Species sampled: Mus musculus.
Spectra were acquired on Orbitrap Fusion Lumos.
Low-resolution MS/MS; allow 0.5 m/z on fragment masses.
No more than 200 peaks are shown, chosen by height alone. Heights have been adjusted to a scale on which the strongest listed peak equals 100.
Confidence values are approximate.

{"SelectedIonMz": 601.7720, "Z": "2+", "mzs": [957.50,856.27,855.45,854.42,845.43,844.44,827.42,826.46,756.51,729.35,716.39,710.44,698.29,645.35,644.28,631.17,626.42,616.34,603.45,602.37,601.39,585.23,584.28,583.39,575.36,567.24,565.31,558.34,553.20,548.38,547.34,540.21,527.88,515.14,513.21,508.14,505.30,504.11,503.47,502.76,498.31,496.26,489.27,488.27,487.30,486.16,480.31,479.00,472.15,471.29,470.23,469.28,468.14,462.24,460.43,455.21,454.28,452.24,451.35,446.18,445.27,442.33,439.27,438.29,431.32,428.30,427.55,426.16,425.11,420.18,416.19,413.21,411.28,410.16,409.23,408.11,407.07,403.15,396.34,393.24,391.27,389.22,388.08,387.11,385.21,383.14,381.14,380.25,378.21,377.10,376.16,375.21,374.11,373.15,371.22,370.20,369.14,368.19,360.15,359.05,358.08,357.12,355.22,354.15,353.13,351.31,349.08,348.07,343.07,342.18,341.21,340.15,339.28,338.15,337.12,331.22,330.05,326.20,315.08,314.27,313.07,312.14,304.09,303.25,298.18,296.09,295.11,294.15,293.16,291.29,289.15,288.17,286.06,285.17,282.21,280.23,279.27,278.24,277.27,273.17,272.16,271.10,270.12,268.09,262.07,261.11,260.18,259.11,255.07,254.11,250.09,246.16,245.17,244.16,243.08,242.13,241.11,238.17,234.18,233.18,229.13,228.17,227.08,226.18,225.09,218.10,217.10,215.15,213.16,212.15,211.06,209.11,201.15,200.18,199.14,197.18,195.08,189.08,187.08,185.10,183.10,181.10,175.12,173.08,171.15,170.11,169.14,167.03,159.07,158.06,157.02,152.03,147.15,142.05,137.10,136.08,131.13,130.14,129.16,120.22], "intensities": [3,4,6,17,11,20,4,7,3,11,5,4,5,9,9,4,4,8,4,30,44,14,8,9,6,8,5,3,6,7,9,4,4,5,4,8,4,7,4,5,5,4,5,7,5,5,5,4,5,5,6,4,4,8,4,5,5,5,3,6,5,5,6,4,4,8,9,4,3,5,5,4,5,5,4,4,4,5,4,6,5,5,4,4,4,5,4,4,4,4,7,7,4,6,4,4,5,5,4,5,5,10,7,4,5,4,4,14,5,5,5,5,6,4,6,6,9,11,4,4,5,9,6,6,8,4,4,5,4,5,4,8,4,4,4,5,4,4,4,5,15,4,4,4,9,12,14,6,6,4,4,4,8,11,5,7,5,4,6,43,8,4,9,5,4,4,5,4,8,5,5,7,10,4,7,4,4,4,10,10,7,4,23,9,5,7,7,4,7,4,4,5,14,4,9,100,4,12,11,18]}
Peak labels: y1+ +K (147.15); y2+ +I (260.18); y3+ +D (375.21); y5+ +GD (547.34); b3+ +FID (376.16); y1-H2O+ (129.16); y1-NH3+ (130.14); y7-H3PO4+ (729.35); y8-H3PO4+ (844.44); y9-H3PO4+ (957.50); b5-H3PO4+ (558.34); a2+ (233.18); a3+ (348.07)
Sequence: FIDLS(ph)GDDIK
How sure: high, 99%
Formula: C50H80N11O21P
Explained intensity: 12%
From protein: Synapse differentiation-inducing gene protein 1 (Syndig1, A2ANU3)
Organism: Mus musculus
Residues whose order the peaks leave open: F1-D3, L4-S5, G6-D7